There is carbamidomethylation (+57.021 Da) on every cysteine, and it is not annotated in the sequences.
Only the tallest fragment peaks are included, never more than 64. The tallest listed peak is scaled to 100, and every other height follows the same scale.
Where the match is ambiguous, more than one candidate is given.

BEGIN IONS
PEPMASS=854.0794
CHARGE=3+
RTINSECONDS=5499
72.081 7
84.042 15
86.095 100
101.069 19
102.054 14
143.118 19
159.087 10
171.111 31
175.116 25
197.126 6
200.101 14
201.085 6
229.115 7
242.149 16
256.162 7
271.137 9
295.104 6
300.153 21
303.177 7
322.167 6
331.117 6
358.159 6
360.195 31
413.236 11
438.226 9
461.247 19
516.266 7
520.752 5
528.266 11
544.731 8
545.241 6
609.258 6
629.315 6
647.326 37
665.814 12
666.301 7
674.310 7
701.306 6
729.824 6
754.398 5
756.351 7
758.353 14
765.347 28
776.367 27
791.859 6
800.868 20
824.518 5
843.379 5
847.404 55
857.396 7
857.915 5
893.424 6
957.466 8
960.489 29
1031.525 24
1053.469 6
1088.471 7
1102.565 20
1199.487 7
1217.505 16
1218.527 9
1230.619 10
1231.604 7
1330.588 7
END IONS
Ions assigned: 175.116 -> y1 | 303.177 -> y2 | 360.195 -> y3 | 461.247 -> y4 | 647.326 -> y5 | 776.367 -> y6 | 847.404 -> y7 | 960.489 -> y8 | 1031.525 -> y9 | 516.266 -> y9++ | 1102.565 -> y10 | 1230.619 -> y11 | 171.111 -> b2 | 300.153 -> b3 | 413.236 -> b4 | 528.266 -> b5 | 629.315 -> b6 | 758.353 -> b7 | 1088.471 -> b11 | 1217.505 -> b12 | 1330.588 -> b13 | 893.424 -> y17-NH3++ | 957.466 -> y18-H2O++ | 1199.487 -> b12-H2O | 143.118 -> a2 | 200.101 -> int QA | 201.085 -> int AE | 242.149 -> int IQ | 271.137 -> int QAA | 358.159 -> int ELD | 72.081 -> imm V | 86.095 -> imm L/I | 101.069 -> imm Q | 102.054 -> imm E
Best match: AVELDTESDGAEIQAALAEWTGQR
Confidence: 99%
Lower-ranked matches: nothing close
Formula: C108H170N30O42; Calculated monoisotopic mass: 2559.2089 Da; Mass error: +2.9 ppm; Intensity explained: 72%; Cleavages seen: 19 of 23; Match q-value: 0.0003; From protein: Glutaredoxin (L484_020532, W9SBA6); Location: 78-101; Precursor neutral mass: 2559.216 Da

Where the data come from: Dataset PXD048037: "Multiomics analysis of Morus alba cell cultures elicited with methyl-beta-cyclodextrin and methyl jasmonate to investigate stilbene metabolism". The sample originates from Morus alba. Sample conditions: material: suspension culture cells; extract: total protein, phenol extraction, tryptic digest. The protein sample was treated with trypsin for digestion. Mass spectrometer 6550 iFunnel Q-TOF LC/MS, fragmentation CID.